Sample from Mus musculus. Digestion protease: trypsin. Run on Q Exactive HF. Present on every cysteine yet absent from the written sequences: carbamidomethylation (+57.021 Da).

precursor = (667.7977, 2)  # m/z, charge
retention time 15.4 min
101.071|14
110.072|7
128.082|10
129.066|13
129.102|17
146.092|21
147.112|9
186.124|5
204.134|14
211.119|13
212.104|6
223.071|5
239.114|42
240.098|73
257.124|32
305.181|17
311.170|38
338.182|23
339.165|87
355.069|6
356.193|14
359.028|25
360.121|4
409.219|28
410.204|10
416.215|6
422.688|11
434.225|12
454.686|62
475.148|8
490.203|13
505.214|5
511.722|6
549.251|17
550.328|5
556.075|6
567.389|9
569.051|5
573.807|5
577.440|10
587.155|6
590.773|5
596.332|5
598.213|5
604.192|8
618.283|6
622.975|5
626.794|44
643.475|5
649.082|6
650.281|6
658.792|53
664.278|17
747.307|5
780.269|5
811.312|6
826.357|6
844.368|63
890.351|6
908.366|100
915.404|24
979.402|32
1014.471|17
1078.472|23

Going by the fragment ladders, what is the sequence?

The precursor ion (m/z 667.7977, charge 2+) has a neutral mass of 1333.581 Da.

From the C-terminus, the y series, with water plus one proton (19.018) as its origin:
y1 147.112: +128.094 = K
y2 204.134: +57.022 = G
y3 305.181: +101.047 = T
y4 434.225: +129.044 = E
y5 549.251: +115.026 = D
y6 664.278: +115.027 = D
y7 811.312: +147.034 = M(+15.99)
y8 908.366: +97.054 = P
y9 979.402: +71.036 = A
y10 1078.472: +99.070 = V
MH+ exceeds the last y ion by 256.12, corresponding to a gap consistent with Q + Q

Start at 1.007 (a proton) and follow the b series from the N-terminus:
b2 257.124: +256.117 = a gap consistent with Q + Q
b3 356.193: +99.069 = V

These steps get as far as <256.117>VAPM[+15.9949]DDETGK, leaving the gaps open.

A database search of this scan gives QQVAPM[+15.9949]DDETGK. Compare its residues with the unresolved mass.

- QQ: calculated 256.117, observed 256.117
The peptide's calculated mass is 1333.582 Da.

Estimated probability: 0.99
Annotation: y1 (147.112), y2 (204.134), y3 (305.181), y4 (434.225), y5 (549.251), y6 (664.278), y7 (811.312), y8 (908.366), y8(2+) (454.686), y9 (979.402), y9(2+) (490.203), y10 (1078.472), b2 (257.124), b3 (356.193), y1-H2O (129.102), y2-H2O (186.124), y4-H2O (416.215), y8-CH4SO (844.368), y8-H2O (890.351), y8-CH4SO(2+) (422.688), y9-CH4SO (915.404), y10-CH4SO (1014.471), b2-H2O (239.114), b2-NH3 (240.098), b3-H2O (338.182), b3-NH3 (339.165), b4-H2O (409.219), b4-NH3 (410.204), a1 (101.071), p-H2O(2+) (658.792), internal PM[+15.9949]D (360.121), internal PM[+15.9949]DD (475.148), internal PM[+15.9949]DDE (604.192)